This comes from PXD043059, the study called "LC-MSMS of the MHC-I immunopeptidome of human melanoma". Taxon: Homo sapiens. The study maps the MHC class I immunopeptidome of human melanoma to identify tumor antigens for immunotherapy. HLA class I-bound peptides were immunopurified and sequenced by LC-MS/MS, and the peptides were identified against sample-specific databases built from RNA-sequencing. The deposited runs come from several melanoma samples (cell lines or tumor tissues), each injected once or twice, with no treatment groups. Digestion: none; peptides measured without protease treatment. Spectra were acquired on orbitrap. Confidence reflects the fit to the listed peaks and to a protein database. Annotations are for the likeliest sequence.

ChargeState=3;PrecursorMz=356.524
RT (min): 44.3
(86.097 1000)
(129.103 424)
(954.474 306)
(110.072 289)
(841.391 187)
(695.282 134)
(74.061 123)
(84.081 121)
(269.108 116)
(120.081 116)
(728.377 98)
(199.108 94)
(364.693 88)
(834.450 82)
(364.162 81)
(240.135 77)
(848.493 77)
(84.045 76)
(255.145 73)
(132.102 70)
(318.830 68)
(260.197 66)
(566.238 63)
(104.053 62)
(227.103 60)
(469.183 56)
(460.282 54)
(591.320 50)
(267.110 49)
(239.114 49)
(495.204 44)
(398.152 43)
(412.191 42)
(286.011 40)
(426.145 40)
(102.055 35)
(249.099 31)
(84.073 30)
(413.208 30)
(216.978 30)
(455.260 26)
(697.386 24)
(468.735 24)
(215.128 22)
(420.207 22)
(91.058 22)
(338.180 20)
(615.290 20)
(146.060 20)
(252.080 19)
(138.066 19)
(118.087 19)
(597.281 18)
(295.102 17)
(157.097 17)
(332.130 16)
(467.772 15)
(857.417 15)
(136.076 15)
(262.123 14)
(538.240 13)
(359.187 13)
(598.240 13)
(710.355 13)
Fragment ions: [(84.045, "imm. E-H2O"), (84.081, "imm. K-NH3"), (86.097, "imm. L/I"), (102.055, "imm. E"), (104.053, "imm. M"), (110.072, "imm. H"), (132.102, "y1"), (199.108, "PE-CO internal"), (227.103, "PE internal"), (239.114, "EH-CO internal"), (249.099, "EH-H2O internal"), (260.197, "y2"), (267.110, "EH internal"), (269.108, "HM internal"), (318.830, "y8^3"), (332.130, "MAE internal"), (364.162, "PEH internal"), (364.693, "y6^2"), (398.152, "EHM internal"), (420.207, "y7-H2O^2"), (460.282, "y4"), (468.735, "b8^2"), (495.204, "PEHM internal"), (566.238, "PEHMA internal"), (591.320, "y5"), (695.282, "PEHMAE internal"), (728.377, "y6"), (857.417, "y7"), (954.474, "y8")]
Putative IDs: {"LPEHMAEKL": "almost certain"}
PTMs: none
Bonds covered: 7 of 8
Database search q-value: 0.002
From protein: Transmembrane protein 201 (TMEM201, Q5SNT2)
Neutral mass: 1066.550 Da
Stretches of unproven order: A6-E7